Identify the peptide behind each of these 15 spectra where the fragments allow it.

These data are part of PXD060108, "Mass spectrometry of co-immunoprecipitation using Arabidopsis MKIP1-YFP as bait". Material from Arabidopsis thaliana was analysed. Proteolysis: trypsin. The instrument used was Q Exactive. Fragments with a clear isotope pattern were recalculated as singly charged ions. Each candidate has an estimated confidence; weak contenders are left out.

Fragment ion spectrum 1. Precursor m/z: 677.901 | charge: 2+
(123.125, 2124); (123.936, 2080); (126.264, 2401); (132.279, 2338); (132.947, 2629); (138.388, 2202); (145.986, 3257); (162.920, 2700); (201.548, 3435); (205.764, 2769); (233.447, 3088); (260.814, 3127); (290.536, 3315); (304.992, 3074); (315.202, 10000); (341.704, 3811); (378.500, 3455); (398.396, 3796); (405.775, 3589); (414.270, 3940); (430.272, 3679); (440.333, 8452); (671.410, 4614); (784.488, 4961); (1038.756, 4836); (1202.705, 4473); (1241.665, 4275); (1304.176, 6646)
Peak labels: 315.20 is y3 +PAK, 414.27 is y4 +V, 671.41 is y7 +SVA, 784.49 is y8 +L
Likeliest peptide: EASVAILSVAVPAK
ID confidence: 0.90
Calculated mass: 1353.7868 Da
Intensity explained: 22%
Bonds covered: 4 of 13
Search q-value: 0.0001

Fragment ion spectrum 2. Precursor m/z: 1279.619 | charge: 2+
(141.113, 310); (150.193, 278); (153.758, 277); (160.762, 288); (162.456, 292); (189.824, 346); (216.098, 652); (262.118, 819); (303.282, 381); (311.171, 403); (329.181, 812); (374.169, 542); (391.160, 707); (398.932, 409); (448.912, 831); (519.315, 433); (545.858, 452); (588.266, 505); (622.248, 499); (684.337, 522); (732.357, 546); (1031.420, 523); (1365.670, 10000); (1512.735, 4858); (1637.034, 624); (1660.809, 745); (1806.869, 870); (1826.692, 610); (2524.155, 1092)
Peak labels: 732.36 is y6, 1365.67 is y11, 1512.74 is y12 +F, 1806.87 is y14 +FF, 329.18 is b3 +ITN, 311.17 is b3-18, 588.27 is b5-17, 216.10 is internal TN, 262.12 is internal NF, 374.17 is internal FPE, 391.16 is internal NFE
Likeliest peptide: ITNFEFFFFPEFFLFSSTYK
ID confidence: 0.90
Calculated mass: 2557.2246 Da
Intensity explained: 70%
Bonds covered: 5 of 19
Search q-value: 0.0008

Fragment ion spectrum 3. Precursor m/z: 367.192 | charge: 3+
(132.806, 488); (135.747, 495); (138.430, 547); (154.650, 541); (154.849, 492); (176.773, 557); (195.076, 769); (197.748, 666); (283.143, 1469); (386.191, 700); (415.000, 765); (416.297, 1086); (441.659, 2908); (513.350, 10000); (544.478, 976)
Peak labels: 416.30 is y3 +IRK, 513.35 is y4 +P
Likeliest peptide: EM(ox)YFPIRK
ID confidence: 0.90
Calculated mass: 1098.5532 Da
Intensity explained: 49%
Bonds covered: 2 of 7
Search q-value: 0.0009

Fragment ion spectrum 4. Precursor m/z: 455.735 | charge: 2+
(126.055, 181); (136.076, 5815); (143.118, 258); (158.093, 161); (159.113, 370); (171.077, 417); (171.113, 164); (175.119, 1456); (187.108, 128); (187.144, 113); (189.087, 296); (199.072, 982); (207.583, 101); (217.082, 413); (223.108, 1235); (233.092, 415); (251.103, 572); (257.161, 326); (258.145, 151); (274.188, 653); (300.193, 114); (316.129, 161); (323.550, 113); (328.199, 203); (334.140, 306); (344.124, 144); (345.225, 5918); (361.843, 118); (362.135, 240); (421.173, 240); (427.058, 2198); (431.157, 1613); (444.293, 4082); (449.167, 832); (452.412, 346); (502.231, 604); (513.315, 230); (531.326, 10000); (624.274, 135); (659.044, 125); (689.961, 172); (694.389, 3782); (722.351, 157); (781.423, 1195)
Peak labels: 175.12 is y1 +R, 274.19 is y2 +V, 345.23 is y3 +A, 444.29 is y4 +V, 531.33 is y5 +S, 694.39 is y6 +Y, 781.42 is y7 +S, 217.08 is b2 +ES, 158.09 is y1-17, 257.16 is y2-17, 328.20 is y3-17, 513.32 is y5-18, 199.07 is b2-18, 362.14 is b3-18, 449.17 is b4-18, 189.09 is a2, 143.12 is internal VA-28, 159.11 is internal SV-28, 171.11 is internal VA, 187.11 is internal SV, 223.11 is internal SY-28, 233.09 is internal SY-18, 251.10 is internal SY, 258.15 is internal SVA, 136.08 is imm. Y
Likeliest peptide: ESYSVAVR
ID confidence: 0.99
Calculated mass: 909.4556 Da
Intensity explained: 84%
Bonds covered: 7 of 7
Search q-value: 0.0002

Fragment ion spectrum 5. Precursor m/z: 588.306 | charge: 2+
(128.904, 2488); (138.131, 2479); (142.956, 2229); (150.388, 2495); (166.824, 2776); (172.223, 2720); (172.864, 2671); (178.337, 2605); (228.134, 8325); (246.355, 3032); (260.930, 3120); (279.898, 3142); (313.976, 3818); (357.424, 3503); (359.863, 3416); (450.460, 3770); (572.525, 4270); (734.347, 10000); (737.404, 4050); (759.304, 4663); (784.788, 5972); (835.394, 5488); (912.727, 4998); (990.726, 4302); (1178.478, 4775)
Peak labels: 734.35 is y6, 835.39 is y7 +T, 228.13 is b2 +LN, 737.40 is b7
Likeliest peptide: LNLTSAHEYK
ID confidence: 0.90
Calculated mass: 1174.5982 Da
Intensity explained: 28%
Bonds covered: 4 of 9
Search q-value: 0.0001

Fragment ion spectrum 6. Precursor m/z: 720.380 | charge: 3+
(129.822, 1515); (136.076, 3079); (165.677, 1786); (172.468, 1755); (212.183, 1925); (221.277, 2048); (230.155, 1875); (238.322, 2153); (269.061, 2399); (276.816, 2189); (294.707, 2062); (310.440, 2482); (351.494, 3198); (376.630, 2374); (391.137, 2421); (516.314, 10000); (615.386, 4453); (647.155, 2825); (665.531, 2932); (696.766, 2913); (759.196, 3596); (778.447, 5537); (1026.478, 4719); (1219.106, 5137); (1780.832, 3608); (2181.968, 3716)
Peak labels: 516.31 is y4, 615.39 is y5 +V, 778.45 is y6 +Y, 1026.48 is b8, 136.08 is imm. Y
Likeliest peptide: YLTQLEYDILEYVVIER
ID confidence: 0.90
Calculated mass: 2158.1198 Da
Intensity explained: 34%
Bonds covered: 4 of 16
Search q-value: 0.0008

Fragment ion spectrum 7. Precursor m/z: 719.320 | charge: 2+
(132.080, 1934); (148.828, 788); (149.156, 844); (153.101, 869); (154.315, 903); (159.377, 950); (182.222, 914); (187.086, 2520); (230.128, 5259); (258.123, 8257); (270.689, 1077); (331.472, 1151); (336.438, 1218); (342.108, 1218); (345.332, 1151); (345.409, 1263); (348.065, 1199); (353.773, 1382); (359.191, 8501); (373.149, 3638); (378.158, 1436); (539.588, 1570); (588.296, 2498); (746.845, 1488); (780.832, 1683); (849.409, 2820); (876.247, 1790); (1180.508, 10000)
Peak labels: 359.19 is y3 +PDK, 588.30 is y5 +TQ, 849.41 is y7 +FN, 1180.51 is y10 +DES, 258.12 is b2 +AW, 373.15 is b3 +D, 230.13 is a2
Likeliest peptide: AWDESFNTQPDK
ID confidence: 0.90
Calculated mass: 1436.6208 Da
Intensity explained: 60%
Bonds covered: 5 of 11
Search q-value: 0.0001

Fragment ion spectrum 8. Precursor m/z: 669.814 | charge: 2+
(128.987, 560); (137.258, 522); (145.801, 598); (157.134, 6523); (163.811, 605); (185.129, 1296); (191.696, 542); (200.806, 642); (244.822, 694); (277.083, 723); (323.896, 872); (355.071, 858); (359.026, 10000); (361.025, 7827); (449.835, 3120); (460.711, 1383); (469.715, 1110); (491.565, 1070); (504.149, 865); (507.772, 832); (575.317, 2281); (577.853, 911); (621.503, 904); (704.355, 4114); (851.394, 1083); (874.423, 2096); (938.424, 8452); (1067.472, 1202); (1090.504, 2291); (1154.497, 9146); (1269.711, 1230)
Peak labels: 575.32 is y7, 704.36 is y8 +E, 851.39 is y9 +M(ox), 938.42 is y10 +S, 469.72 is y10^2, 1067.47 is y11 +E, 1154.50 is y12 +S, 185.13 is b2 +AI, 874.42 is y10-64, 460.71 is y10-18^2, 1090.50 is y12-64, 157.13 is a2
Likeliest peptide: AISESM(ox)EGSGAGVK
ID confidence: 0.90
Calculated mass: 1337.6133 Da
Intensity explained: 55%
Bonds covered: 6 of 13
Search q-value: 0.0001

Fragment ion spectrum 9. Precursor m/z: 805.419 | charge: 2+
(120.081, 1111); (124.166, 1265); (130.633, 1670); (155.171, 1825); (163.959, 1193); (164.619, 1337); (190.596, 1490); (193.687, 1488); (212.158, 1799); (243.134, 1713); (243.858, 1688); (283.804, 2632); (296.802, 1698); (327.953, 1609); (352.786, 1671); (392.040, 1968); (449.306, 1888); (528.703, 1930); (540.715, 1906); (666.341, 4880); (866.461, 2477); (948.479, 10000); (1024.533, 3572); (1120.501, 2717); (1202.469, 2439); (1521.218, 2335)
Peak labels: 666.34 is y6, 866.46 is y8 +SL, 1024.53 is y10 +AS, 243.13 is b2 +EL, 120.08 is imm. F
Likeliest peptide: ELLETASSLPSTFSK
ID confidence: 0.90
Calculated mass: 1608.8247 Da
Intensity explained: 23%
Bonds covered: 4 of 14
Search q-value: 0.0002

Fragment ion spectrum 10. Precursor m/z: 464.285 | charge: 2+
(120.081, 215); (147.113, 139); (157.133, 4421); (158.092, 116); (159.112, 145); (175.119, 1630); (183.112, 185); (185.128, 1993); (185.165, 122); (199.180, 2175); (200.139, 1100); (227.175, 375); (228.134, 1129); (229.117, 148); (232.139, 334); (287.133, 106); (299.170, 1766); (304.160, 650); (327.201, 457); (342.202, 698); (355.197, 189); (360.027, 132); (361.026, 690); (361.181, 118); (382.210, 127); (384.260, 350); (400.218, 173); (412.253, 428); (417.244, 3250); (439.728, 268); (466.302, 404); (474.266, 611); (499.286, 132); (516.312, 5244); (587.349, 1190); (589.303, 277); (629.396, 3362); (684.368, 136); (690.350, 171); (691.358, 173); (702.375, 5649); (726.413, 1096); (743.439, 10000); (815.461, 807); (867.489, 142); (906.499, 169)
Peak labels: 175.12 is y1 +R, 304.16 is y2 +E, 417.24 is y3 +L, 516.31 is y4 +V, 629.40 is y5 +L, 743.44 is y6 +N, 185.13 is b2 +AL, 299.17 is b3 +N, 412.25 is b4 +L, 158.09 is y1-17, 287.13 is y2-17, 400.22 is y3-17, 499.29 is y4-17, 726.41 is y6-17, 157.13 is a2, 384.26 is a4, 200.14 is internal LN-28, 228.13 is internal LN, 327.20 is internal NLV, 342.20 is internal VLE
Likeliest peptide: ALNLVLER
ID confidence: 0.99
Calculated mass: 926.5549 Da
Intensity explained: 72%
Bonds covered: 6 of 7
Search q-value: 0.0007

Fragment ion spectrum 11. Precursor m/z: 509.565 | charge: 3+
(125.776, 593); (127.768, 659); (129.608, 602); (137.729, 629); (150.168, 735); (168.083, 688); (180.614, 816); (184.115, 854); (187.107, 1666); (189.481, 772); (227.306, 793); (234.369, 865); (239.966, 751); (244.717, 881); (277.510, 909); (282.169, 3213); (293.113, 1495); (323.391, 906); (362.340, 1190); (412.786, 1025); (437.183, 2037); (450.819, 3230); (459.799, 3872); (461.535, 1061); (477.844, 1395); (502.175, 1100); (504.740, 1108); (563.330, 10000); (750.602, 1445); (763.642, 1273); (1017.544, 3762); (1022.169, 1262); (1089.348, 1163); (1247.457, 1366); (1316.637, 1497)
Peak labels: 563.33 is y4, 282.17 is y4^2, 504.74 is y8^2
Likeliest peptide: M(ox)ELEDNDTPYRK
ID confidence: 0.60

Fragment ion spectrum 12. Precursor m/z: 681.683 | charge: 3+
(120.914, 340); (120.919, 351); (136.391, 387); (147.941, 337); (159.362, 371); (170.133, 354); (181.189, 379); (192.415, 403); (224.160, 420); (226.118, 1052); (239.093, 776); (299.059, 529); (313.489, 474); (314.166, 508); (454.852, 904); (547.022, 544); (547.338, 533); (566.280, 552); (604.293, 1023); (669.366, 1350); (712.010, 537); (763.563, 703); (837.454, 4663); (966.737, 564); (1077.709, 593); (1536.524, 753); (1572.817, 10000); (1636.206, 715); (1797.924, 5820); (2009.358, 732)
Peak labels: 669.37 is y6, 837.45 is y8 +PA, 1572.82 is y14, 1797.92 is y16 +PQ, 226.12 is internal PQ
Likeliest peptide: GTSPQPRPQQEPAPSNPVR
ID confidence: 0.60

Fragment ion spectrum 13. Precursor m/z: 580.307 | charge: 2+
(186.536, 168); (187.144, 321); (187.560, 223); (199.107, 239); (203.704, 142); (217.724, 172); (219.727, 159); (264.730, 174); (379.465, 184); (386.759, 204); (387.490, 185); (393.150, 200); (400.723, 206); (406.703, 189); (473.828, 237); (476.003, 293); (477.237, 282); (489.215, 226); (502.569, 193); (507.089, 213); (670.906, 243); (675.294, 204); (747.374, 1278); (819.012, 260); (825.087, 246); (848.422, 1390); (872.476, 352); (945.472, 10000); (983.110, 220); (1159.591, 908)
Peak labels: 747.37 is y7, 848.42 is y8 +T, 945.47 is y9 +P, 187.14 is a2, 199.11 is internal TP
Likeliest peptide: LTPTANTTANR
ID confidence: 0.90
Calculated mass: 1158.5993 Da
Intensity explained: 68%
Bonds covered: 3 of 10
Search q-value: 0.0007

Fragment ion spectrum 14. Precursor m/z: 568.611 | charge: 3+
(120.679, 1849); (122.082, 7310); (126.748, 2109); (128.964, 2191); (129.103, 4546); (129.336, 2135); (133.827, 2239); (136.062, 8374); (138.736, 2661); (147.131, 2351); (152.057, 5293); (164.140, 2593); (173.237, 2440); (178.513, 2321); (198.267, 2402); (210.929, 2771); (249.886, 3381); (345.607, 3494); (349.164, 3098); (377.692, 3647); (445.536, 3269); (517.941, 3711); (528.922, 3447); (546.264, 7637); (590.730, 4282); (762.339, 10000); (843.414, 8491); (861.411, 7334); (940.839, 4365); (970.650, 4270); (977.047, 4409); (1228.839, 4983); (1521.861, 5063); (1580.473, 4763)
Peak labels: 546.26 is y4, 762.34 is y6 +SE, 861.41 is y7 +V, 843.41 is b9, 377.69 is b8-18^2
Likeliest peptide: KPPSSSSTAVSENEQR
ID confidence: 0.60

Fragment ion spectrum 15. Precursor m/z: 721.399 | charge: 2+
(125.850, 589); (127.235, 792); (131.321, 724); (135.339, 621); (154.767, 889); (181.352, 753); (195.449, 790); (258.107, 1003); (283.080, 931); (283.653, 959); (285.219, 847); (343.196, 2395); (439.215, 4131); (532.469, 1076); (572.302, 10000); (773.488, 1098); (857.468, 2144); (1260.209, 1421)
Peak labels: 572.30 is y6, 857.47 is y9 +SVV, 258.11 is b3 +AEG
Likeliest peptide: AEGLTISVVPGDVGK
ID confidence: 0.60